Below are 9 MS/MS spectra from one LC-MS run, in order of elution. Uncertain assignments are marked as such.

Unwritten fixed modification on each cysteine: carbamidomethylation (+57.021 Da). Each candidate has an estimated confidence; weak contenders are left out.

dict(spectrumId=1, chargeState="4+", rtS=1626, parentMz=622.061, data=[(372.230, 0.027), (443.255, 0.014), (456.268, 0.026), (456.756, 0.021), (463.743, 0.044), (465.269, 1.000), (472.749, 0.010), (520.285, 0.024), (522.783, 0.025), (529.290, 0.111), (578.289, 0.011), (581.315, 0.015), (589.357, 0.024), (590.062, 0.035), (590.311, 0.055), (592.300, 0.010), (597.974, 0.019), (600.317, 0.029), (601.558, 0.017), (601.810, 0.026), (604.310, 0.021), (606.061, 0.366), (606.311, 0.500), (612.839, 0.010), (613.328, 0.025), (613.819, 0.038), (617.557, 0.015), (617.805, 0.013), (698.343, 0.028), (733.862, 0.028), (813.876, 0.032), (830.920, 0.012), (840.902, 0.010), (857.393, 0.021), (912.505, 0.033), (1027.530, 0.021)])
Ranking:
  RINKM(+15.99)LSCAGADRLQTGM(+15.99)RGAF (confidence 0.60)
  none of these (confidence 0.40)
Explained peaks: [(606.06, "precursor-CH4SO⁴⁺"), (606.31, "precursor-CH4SO⁴⁺ M+1"), (617.56, "precursor-H2O⁴⁺"), (617.81, "precursor-NH3⁴⁺"), (698.34, "y13²⁺"), (733.86, "y14²⁺"), (813.88, "y15²⁺"), (857.39, "y16²⁺")]

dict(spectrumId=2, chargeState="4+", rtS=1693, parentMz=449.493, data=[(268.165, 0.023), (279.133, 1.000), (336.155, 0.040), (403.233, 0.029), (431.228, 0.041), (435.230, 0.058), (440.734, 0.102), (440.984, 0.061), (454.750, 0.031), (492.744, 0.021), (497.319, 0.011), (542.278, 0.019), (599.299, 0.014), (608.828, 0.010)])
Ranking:
  RLLNTNVDGKNKIM(+15.99)Y (confidence 0.90)
Explained peaks: [(403.23, "y7-CH4SO²⁺"), (435.23, "y7²⁺"), (454.75, "b8-H2O²⁺"), (492.74, "y8²⁺"), (497.32, "b4"), (542.28, "y9²⁺"), (599.30, "y10²⁺")]

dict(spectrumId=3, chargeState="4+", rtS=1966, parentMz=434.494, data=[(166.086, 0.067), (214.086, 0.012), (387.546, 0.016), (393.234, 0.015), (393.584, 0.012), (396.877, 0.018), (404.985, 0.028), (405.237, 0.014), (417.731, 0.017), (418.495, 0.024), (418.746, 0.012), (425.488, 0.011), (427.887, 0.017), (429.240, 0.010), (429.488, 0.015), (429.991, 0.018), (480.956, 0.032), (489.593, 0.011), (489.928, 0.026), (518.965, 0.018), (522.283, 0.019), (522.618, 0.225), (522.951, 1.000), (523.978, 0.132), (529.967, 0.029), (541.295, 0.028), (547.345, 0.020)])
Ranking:
  FM(+15.99)SKTNRPPLSLSKL (confidence 0.60)
  none of these (confidence 0.40)
Explained peaks: [(396.88, "b10³⁺"), (418.50, "precursor-CH4SO⁴⁺"), (418.75, "precursor-CH4SO⁴⁺ M+1"), (429.99, "precursor-H2O⁴⁺"), (480.96, "y13³⁺"), (529.97, "y14³⁺"), (547.35, "y5")]

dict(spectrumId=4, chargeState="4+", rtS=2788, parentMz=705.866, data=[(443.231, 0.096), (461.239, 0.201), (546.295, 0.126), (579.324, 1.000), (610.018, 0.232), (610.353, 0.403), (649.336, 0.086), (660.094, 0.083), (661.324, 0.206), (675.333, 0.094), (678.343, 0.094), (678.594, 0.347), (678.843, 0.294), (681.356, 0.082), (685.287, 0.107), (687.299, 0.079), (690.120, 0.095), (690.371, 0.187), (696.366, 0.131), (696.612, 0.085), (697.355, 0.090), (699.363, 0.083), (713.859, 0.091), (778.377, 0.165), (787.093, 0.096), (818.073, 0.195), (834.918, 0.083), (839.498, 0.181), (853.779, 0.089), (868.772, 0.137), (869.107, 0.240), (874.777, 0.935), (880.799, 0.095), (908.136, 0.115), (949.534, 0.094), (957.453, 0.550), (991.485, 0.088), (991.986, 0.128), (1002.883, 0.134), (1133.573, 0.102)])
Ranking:
  VVGLGDKVAPTDIEEGM(+15.99)RVGVDRTKY (confidence 0.90)
Protein match: AAA+ ATPase domain-containing protein (CHLRE_14g625400v5, A8IV67)
Explained peaks: [(649.34, "y11²⁺"), (661.32, "y17³⁺"), (713.86, "y12²⁺"), (778.38, "y13²⁺"), (818.07, "y22³⁺"), (834.92, "y14²⁺"), (839.50, "b9"), (874.78, "y24³⁺"), (991.49, "y17²⁺"), (991.99, "y17²⁺ M+1")]

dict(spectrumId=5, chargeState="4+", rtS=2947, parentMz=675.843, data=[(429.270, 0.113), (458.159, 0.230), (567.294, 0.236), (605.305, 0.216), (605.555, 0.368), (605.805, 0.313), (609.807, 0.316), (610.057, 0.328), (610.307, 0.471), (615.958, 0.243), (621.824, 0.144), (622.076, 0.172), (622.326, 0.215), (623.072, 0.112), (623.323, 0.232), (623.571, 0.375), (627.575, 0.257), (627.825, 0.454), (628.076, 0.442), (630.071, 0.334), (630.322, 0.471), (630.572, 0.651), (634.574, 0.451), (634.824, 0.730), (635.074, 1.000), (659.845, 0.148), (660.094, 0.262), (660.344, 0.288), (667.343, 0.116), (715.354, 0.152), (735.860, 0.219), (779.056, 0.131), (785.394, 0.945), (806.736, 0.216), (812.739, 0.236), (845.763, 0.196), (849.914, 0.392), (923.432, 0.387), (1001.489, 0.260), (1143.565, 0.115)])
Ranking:
  TDTERLIGDAAKNQVAM(+15.99)NPRHTVF (confidence 0.90)
Explained peaks: [(567.29, "y15³⁺"), (621.82, "y22⁴⁺"), (622.08, "y22⁴⁺ M+1"), (622.33, "y22⁴⁺ M+2"), (627.83, "b12-NH3²⁺"), (659.85, "precursor-CH4SO⁴⁺"), (660.09, "precursor-CH4SO⁴⁺ M+1"), (660.34, "precursor-CH4SO⁴⁺ M+2"), (715.35, "y12²⁺"), (779.06, "b21³⁺"), (812.74, "b22³⁺"), (845.76, "b23³⁺"), (1001.49, "b9"), (1143.57, "b11")]

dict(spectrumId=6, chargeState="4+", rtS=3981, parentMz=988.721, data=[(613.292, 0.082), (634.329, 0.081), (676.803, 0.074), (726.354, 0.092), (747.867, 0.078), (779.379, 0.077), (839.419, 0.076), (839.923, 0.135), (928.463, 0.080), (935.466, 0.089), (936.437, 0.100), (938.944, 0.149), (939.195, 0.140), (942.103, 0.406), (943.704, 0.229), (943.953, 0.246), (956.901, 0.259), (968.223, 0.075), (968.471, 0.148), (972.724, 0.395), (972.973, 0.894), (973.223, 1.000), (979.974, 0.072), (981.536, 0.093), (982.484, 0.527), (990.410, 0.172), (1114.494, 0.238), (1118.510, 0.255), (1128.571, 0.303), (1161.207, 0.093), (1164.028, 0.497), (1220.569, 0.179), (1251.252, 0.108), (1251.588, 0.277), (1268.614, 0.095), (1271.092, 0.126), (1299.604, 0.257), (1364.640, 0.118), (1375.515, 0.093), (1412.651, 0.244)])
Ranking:
  SIGNVKPLGDM(+15.99)PEGTIVCNVEEKAGDRGALARCSGDY (confidence 0.90)
Protein match: Uncharacterized protein (CHLRE_12g535851v5, A0A2K3D552)
Explained peaks: [(613.29, "y11²⁺"), (747.87, "b15-H2O²⁺"), (942.10, "y26³⁺"), (972.72, "precursor-CH4SO⁴⁺"), (972.97, "precursor-CH4SO⁴⁺ M+1"), (973.22, "precursor-CH4SO⁴⁺ M+2"), (981.54, "b10"), (1114.49, "y20²⁺"), (1118.51, "y31³⁺"), (1128.57, "b11"), (1161.21, "y32³⁺"), (1164.03, "y21²⁺"), (1220.57, "y22²⁺"), (1251.25, "y35³⁺"), (1251.59, "y35³⁺ M+1"), (1271.09, "y23²⁺"), (1299.60, "y24²⁺"), (1412.65, "y26²⁺")]

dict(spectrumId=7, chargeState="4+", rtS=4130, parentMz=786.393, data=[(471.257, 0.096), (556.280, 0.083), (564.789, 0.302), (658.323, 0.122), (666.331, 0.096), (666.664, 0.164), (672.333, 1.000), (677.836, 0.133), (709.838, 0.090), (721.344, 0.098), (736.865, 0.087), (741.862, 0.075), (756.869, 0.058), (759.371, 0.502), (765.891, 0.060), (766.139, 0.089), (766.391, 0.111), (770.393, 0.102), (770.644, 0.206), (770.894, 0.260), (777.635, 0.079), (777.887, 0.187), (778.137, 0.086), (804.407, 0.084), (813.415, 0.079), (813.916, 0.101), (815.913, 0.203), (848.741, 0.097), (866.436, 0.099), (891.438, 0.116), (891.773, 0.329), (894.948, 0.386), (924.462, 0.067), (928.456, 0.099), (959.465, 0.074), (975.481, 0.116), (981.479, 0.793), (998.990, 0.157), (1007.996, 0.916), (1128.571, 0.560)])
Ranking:
  SIGNVKPLGDM(+15.99)PEGTIVCNVEEKAGDRGAL (confidence 0.90)
Protein match: Uncharacterized protein (CHLRE_12g535851v5, A0A2K3D552)
Explained peaks: [(471.26, "b5"), (556.28, "b11-NH3²⁺"), (564.79, "b11²⁺"), (672.33, "y19³⁺"), (677.84, "b13²⁺"), (709.84, "y13²⁺"), (721.34, "y20³⁺"), (756.87, "b15²⁺"), (759.37, "y14²⁺"), (770.39, "precursor-CH4SO⁴⁺"), (770.64, "precursor-CH4SO⁴⁺ M+1"), (770.89, "precursor-CH4SO⁴⁺ M+2"), (804.41, "b16-H2O²⁺"), (813.42, "b16²⁺"), (813.92, "b16²⁺ M+1"), (815.91, "y15²⁺"), (848.74, "y24³⁺"), (866.44, "y16²⁺"), (891.44, "y25³⁺"), (891.77, "y25³⁺ M+1"), (894.95, "y17²⁺"), (924.46, "y26³⁺"), (959.47, "y18²⁺"), (981.48, "y28³⁺"), (998.99, "y19-H2O²⁺"), (1008.00, "y19²⁺"), (1128.57, "b11")]

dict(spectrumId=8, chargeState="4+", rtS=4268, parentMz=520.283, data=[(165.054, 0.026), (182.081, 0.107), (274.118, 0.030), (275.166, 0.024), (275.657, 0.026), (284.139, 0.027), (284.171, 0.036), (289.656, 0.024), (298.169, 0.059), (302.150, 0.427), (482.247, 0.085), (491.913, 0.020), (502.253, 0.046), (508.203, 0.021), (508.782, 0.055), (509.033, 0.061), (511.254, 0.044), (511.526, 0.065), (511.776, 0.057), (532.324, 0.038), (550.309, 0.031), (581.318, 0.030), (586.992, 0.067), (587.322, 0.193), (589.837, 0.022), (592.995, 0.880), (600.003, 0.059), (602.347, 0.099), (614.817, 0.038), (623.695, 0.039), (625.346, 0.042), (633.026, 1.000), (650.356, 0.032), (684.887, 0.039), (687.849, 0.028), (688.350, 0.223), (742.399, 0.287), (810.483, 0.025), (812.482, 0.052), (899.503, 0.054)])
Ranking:
  RGPNGLDLNKLKNDIQPW (confidence 0.90)
Protein match: Photosystem II CP43 reaction center protein (psbC, P10898)
Explained peaks: [(284.14, "y2-H2O"), (289.66, "b6-NH3²⁺"), (298.17, "b6²⁺"), (302.15, "y2"), (482.25, "b5"), (550.31, "b15³⁺"), (581.32, "b11-NH3²⁺"), (589.84, "b11²⁺"), (593.00, "b16³⁺"), (625.35, "b17³⁺"), (684.89, "y11²⁺"), (742.40, "y12²⁺")]

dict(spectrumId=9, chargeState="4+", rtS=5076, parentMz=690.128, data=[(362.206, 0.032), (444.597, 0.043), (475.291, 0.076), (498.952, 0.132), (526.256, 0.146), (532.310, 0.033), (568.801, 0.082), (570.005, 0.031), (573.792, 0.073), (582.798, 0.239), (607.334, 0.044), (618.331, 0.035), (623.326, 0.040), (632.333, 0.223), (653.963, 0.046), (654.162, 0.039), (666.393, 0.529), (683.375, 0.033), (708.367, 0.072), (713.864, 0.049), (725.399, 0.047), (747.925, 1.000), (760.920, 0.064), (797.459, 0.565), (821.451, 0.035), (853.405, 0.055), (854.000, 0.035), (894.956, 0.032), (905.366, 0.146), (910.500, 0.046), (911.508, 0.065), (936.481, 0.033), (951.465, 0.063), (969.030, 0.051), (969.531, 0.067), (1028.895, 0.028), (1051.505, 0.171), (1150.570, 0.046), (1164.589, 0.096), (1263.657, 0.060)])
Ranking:
  TAVHDAILDDLVYPTEIVGKRIRY (confidence 0.90)
Protein match: 40S ribosomal protein S7 (CHLRE_12g498900v5, A8JGI9)
Explained peaks: [(444.60, "y11³⁺"), (498.95, "y12³⁺"), (526.26, "b10²⁺"), (573.79, "b11-H2O²⁺"), (582.80, "b11²⁺"), (623.33, "b12-H2O²⁺"), (632.33, "b12²⁺"), (666.39, "y11²⁺"), (708.37, "b7"), (713.86, "b13²⁺"), (747.93, "y12²⁺"), (797.46, "y13²⁺"), (821.45, "b8"), (854.00, "y14²⁺"), (911.51, "y15²⁺"), (936.48, "b9"), (969.03, "y16²⁺"), (969.53, "y16²⁺ M+1"), (1051.51, "b10"), (1164.59, "b11"), (1263.66, "b12")]

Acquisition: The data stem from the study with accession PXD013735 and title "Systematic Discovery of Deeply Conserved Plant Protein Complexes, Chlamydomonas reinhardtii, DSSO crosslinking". Species of origin: Chlamydomonas reinhardtii. Recorded for this sample: run type: fraction series; strain: UTEX 90; material: whole-cell native extract; treatment: DSSO crosslinking (0.5 mM, 1 hour); extract: size exclusion chromatography fraction of native extract; fraction: SEC fraction 6. Digestion protease: chymotrypsin. Instrument: Orbitrap Fusion Lumos, CID.